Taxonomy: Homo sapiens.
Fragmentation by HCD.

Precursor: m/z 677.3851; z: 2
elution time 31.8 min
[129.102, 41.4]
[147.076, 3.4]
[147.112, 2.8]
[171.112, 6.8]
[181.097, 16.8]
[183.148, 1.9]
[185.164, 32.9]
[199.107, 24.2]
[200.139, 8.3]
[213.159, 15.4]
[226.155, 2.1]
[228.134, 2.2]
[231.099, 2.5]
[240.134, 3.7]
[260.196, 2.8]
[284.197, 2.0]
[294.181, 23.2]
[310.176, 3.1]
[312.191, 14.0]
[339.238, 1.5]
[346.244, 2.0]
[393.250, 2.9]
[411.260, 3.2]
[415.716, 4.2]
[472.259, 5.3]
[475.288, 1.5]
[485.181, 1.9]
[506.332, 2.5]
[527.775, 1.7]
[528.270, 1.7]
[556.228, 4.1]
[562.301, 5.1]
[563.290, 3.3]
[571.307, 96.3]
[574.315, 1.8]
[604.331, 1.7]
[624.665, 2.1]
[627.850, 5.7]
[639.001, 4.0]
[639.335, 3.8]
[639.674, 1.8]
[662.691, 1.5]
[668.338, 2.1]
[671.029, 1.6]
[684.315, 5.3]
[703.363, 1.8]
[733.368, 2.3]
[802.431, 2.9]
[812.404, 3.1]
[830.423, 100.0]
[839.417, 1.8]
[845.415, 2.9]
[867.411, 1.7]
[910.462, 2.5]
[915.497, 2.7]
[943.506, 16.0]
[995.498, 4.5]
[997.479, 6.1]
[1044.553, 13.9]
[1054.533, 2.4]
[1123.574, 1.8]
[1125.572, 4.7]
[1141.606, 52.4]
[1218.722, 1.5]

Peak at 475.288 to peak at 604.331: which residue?
The gap equals 129.043 and corresponds to glutamate (E), which has a residue mass of 129.043.

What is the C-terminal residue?
The residue is lysine (K).

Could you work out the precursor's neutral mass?
1352.756 Da [(m/z − 1.00728) × 2].

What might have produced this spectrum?
VLPTIPEEEAKK (high, 99%)

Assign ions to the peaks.
129.102 y1-H2O+, 147.112 y1+, 171.112 internal PT-CO, 181.097 internal PT-H2O, 185.164 a2+, 199.107 internal PT, 200.139 internal AK, 213.159 b2+, 294.181 internal LPT-H2O, 312.191 internal LPT, 346.244 y3+, 393.250 b4-H2O+, 411.260 b4+, 415.716 y7++, 472.259 y8++, 475.288 y4+, 506.332 b5-H2O+, 562.301 y10-H2O++, 571.307 y10++, 604.331 y5+, 627.850 y11++, 684.315 internal PEEEAK, 733.368 y6+, 830.423 y7+, 943.506 y8+, 1044.553 y9+, 1141.606 y10+

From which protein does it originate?
Peroxiredoxin-6 (PRDX6, P30041), residues 189 to 200.

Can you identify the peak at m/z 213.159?
Peak m/z 213.159 -> b2+: the first 2 residues (VL), charge 1+.